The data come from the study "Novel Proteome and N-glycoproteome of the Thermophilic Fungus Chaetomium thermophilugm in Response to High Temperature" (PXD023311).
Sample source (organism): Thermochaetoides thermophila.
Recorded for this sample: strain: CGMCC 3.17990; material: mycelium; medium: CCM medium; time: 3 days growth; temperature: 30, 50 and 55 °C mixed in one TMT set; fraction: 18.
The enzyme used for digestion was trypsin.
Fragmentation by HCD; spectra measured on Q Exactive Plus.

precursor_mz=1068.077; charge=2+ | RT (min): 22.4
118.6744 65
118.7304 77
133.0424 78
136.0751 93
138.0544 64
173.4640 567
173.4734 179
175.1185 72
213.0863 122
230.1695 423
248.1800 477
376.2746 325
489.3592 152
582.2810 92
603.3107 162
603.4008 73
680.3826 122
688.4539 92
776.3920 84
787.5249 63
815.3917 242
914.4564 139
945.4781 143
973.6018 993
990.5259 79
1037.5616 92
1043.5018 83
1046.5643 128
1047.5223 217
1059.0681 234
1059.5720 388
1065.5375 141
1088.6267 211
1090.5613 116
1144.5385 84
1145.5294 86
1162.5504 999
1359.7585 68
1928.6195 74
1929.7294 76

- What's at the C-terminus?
  The residue is lysine (K).

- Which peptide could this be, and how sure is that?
  1. (tmt)-TASTADRDN(deam)WVAQLK(tmt) | 0.99

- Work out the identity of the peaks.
  230.1695 [intact tag] | 376.2746 [y1] | 489.3592 [y2] | 680.3826 [y9(2+)] | 688.4539 [y4] | 776.3920 [b6] | 787.5249 [y5] | 815.3917 [b13-NH3(2+)] | 973.6018 [y6] | 1047.5223 [b8] | 1059.0681 [parent-H2O(2+)] | 1059.5720 [parent-NH3(2+)] | 1088.6267 [y7] | 1144.5385 [b9-H2O] | 1145.5294 [b9-NH3] | 1162.5504 [b9] | 1359.7585 [y9]

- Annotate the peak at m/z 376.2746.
  The annotation at m/z 376.2746 is y1, which stands for the last residue (K), charge 1+.

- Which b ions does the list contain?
  b6, b8 and b9.